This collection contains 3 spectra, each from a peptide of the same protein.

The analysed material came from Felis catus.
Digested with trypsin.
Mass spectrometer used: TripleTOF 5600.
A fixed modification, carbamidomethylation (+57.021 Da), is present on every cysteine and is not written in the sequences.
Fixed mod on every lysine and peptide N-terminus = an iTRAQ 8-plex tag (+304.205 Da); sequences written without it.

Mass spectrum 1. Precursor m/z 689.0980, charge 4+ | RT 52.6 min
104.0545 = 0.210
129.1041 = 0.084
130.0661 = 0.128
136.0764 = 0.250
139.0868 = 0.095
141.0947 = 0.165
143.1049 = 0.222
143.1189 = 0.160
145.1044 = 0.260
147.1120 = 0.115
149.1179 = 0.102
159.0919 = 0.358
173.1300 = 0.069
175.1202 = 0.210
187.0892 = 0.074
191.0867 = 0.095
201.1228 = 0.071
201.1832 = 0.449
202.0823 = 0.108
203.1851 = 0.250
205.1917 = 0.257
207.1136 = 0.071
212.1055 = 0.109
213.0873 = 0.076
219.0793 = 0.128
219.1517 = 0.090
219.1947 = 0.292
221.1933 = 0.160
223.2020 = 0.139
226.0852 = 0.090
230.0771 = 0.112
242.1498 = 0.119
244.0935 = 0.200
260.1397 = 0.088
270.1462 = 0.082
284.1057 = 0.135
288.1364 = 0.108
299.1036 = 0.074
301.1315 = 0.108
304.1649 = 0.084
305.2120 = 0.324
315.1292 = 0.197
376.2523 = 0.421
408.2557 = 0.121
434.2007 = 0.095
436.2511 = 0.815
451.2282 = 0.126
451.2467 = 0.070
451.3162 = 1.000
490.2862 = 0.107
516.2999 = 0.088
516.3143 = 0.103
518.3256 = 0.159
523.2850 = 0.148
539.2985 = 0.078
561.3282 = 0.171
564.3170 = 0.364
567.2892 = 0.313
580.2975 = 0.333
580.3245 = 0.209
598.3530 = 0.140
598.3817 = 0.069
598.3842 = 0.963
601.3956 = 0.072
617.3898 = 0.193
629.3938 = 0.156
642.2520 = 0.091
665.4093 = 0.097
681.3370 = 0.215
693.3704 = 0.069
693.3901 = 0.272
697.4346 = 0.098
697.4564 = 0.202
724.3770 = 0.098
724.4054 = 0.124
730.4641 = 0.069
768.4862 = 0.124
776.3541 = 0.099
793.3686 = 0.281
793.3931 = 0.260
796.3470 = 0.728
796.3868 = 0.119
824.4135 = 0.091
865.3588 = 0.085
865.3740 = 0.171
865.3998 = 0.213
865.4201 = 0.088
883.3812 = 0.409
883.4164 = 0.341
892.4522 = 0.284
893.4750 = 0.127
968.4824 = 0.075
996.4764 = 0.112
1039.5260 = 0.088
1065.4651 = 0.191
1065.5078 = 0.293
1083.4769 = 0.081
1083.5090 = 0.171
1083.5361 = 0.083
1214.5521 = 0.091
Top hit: MMNDSISMLQTWNEAVFK
Assignment confidence: confident
Marked peaks:
  104.0545 Imm-M
  159.0919 Imm-W
  305.2120 intact tag
  315.1292 int(NEA)
  408.2557 a1
  436.2511 b1
  451.3162 y1
  539.2985 a2
  567.2892 b2
  598.3842 y2
  681.3370 b3
  697.4564 y3
  768.4862 y4
  865.3740 b5-H2O
  883.3812 b5
  968.4824 a6
  996.4764 b6
  1065.5078 b7-H2O
  1083.5090 b7
  1214.5521 b8

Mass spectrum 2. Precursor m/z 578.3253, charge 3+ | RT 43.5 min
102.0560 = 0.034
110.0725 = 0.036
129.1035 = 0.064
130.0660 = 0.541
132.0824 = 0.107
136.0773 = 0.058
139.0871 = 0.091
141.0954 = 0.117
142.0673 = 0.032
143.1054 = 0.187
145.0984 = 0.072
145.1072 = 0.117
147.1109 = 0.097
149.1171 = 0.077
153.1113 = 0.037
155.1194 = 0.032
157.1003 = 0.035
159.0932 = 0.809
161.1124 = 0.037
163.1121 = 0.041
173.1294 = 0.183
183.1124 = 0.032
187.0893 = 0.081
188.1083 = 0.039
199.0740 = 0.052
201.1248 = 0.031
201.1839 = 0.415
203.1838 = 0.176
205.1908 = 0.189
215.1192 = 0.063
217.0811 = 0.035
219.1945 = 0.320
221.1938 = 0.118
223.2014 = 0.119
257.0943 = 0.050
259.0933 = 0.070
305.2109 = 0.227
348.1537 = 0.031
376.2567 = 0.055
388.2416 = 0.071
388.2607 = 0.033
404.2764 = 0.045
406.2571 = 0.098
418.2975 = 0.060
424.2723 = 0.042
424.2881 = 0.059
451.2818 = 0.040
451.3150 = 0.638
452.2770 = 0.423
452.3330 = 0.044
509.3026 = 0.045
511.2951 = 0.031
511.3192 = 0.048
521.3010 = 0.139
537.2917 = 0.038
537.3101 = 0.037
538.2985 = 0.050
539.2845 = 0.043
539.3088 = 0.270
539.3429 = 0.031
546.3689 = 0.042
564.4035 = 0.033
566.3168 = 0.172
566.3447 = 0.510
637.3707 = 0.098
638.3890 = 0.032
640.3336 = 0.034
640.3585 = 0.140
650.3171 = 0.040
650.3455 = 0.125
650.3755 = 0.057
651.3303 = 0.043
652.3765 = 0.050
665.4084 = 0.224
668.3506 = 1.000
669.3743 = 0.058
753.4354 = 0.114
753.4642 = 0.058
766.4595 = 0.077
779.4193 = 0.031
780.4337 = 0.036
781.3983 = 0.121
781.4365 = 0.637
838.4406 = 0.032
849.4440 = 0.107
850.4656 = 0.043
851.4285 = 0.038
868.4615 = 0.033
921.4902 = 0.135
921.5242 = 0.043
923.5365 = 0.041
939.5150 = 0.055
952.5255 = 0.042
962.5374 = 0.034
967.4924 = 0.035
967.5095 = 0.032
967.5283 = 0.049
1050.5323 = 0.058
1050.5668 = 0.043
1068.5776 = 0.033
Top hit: FSELWTVDK
Assignment confidence: confident
Marked peaks:
  159.0932 Imm-W
  217.0811 int(SE)
  305.2109 intact tag
  424.2881 a1
  451.3150 y1
  452.2770 b1
  511.3192 a2
  521.3010 b2-H2O
  539.3088 b2
  566.3447 y2
  640.3585 a3
  650.3455 b3-H2O
  665.4084 y3
  668.3506 b3
  753.4354 a4
  766.4595 y4
  781.4365 b4
  939.5150 a5
  952.5255 y5
  967.5283 b5
  1050.5668 b6-H2O
  1068.5776 b6

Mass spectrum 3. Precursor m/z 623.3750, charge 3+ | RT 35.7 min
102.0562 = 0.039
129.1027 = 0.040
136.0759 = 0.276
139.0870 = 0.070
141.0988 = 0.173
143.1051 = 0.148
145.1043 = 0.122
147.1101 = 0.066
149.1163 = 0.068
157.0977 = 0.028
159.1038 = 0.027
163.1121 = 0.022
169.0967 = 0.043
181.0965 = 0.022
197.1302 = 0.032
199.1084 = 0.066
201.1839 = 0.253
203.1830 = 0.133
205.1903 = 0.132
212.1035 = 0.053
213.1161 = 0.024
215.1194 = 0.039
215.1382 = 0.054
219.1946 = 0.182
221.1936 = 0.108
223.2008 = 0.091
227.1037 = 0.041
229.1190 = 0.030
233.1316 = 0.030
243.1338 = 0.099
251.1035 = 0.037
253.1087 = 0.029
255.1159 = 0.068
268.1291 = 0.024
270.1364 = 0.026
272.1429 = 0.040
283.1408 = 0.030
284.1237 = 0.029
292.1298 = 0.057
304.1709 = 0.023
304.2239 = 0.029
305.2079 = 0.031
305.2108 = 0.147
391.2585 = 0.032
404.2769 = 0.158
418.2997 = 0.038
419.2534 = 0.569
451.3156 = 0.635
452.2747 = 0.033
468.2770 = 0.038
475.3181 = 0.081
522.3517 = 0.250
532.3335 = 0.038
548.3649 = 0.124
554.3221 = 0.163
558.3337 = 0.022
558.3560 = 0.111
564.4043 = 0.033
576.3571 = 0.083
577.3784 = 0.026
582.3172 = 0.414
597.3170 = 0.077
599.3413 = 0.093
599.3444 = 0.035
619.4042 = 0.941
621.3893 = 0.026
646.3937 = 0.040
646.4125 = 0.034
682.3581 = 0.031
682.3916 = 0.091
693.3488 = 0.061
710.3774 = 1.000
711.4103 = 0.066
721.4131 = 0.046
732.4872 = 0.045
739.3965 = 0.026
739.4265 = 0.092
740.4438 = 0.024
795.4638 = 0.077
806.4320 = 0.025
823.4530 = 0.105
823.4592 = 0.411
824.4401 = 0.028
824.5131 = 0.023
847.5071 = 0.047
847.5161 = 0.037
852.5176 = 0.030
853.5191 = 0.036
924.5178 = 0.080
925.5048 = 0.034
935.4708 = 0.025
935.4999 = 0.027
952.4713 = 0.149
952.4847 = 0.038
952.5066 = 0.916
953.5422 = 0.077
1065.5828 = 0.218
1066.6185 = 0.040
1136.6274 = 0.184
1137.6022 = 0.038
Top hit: NYQLELALPAK
Assignment confidence: confident
Marked peaks:
  136.0759 Imm-Y
  169.0967 int(PA)
  215.1382 int(LE-CO)
  243.1338 int(LE)
  292.1298 int(YQ)
  305.2108 intact tag
  391.2585 a1
  419.2534 b1
  451.3156 y1
  522.3517 y2
  554.3221 a2
  582.3172 b2
  619.4042 y3
  693.3488 b3-NH3
  710.3774 b3
  732.4872 y4
  795.4638 a4
  806.4320 b4-NH3
  823.4592 b4
  935.4708 b5-NH3
  952.5066 b5
  1065.5828 b6
  1136.6274 b7

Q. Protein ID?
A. RNA helicase (DNAI3, A0ABI7X8E1).

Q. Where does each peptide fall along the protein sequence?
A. FSELWTVDK (137-145), NYQLELALPAK (199-209), MMNDSISMLQTWNEAVFK (719-736).

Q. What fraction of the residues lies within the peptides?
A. Out of 884 residues, 38; that is 4%.